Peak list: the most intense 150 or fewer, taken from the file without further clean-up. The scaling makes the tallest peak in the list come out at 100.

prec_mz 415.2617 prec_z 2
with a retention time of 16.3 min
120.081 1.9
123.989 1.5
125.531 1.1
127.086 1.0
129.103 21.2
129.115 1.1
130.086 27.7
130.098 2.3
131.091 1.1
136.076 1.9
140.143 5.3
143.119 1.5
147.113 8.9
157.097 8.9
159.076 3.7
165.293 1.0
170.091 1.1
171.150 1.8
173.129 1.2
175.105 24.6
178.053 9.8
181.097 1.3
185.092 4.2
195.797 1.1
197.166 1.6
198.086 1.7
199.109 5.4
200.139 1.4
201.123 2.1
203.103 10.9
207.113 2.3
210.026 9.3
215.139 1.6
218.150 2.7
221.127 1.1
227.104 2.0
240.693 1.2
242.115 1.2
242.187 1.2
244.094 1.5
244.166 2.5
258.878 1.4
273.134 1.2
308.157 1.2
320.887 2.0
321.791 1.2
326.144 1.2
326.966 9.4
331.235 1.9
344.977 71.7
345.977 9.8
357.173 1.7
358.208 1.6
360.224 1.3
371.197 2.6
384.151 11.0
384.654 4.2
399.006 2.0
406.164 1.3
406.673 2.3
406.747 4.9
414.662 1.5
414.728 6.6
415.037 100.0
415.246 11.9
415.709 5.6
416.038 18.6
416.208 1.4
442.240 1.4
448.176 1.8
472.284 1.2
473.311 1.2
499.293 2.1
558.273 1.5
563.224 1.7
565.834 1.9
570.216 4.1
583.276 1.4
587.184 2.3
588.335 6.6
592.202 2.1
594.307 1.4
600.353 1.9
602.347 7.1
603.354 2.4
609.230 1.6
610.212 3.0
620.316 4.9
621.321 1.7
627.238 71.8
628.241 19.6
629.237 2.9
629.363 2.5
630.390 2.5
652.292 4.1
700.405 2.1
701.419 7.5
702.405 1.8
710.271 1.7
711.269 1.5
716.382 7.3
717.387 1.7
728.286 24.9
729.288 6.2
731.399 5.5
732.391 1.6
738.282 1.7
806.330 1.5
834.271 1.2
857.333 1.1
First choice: KLDAAIAK
Estimated confidence: 0.90
Modified residues: none
Elemental formula: C37H68N10O11
Calculated monoisotopic mass: 828.5069 Da
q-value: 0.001
Measured neutral mass: 828.509 Da
Peak annotations:
- 130.086: y1-17
- 129.103: y1-18
- 147.113: y1
- 701.419: y7
- 588.335: y6
- 406.747: precursor-17^2
- 218.150: y2
- 201.123: y2-17
- 499.293: b5
- 331.235: y3
- 200.139: y2-18
- 242.187: b2
- 473.311: y5
- 131.091: y1-17 13C

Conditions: Digestion of the proteins employed trypsin. Instrument = LTQ Orbitrap Elite; fragmentation = HCD.